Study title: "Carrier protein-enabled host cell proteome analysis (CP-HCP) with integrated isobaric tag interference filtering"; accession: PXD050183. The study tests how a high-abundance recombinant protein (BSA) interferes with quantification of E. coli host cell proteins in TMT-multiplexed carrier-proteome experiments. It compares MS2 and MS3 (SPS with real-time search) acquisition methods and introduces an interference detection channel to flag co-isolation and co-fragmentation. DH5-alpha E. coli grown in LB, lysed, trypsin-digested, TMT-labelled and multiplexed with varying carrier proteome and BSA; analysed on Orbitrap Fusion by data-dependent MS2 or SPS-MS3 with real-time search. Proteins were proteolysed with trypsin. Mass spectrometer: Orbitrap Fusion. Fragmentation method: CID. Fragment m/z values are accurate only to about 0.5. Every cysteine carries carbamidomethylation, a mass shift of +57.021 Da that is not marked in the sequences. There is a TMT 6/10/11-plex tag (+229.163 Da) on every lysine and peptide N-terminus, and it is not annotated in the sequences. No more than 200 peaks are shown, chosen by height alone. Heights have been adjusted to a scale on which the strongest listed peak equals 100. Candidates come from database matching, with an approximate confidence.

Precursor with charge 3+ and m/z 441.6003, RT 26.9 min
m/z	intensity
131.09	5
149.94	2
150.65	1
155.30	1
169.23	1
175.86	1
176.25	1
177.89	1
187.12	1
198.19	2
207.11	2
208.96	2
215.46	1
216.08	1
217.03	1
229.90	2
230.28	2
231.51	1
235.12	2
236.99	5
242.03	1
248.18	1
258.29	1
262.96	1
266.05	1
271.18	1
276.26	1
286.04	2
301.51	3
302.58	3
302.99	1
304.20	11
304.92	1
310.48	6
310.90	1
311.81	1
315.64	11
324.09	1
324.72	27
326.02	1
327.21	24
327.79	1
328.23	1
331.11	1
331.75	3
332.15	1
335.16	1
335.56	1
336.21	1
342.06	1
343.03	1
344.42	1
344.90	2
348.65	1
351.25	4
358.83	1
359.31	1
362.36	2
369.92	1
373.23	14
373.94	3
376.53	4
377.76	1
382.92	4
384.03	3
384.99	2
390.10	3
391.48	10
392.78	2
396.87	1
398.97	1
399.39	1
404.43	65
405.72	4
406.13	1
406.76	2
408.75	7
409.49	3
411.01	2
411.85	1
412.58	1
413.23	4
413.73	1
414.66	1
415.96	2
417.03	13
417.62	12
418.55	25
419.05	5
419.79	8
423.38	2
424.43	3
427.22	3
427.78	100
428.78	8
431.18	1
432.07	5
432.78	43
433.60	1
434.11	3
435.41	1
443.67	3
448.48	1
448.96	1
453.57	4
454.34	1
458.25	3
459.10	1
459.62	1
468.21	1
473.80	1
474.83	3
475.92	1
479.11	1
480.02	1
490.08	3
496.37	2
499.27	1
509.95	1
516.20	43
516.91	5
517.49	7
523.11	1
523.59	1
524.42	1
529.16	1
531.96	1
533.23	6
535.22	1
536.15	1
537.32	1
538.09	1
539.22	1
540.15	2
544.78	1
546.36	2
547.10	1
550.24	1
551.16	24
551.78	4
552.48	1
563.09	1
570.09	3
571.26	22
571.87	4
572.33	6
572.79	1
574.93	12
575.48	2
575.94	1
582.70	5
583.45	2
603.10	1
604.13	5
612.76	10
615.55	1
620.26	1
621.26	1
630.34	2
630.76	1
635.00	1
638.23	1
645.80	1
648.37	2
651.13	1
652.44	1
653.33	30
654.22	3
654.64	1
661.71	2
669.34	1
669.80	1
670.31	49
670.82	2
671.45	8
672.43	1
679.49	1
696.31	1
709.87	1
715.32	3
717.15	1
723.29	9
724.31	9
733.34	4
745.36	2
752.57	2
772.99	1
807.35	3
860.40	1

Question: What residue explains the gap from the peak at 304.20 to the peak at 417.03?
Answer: Peak-to-peak difference 112.83; matches leucine or isoleucine (L/I), residue mass 113.08.

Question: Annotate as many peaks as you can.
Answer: 304.20: y2+ +ER, 417.03: y3+ +L, 516.20: y4+ +V, 653.33: y5+ +H, 432.78: y7++ +IV, 458.25: b2+ +PM, 571.26: b3+ +I, 670.31: b4+ +V, 807.35: b5+ +H, 404.43: b5++, 574.93: b8++ +VLE, 327.21: b1+ or y5++, 459.10: b2+ iso1, 654.22: y5+ iso1

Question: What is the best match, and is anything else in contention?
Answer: {"PMIVHVLER": "firm"}

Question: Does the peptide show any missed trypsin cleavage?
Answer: No.

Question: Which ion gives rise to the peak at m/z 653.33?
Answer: At m/z 653.33 the ion is y5+, which denotes the last 5 residues (HVLER), charge 1+.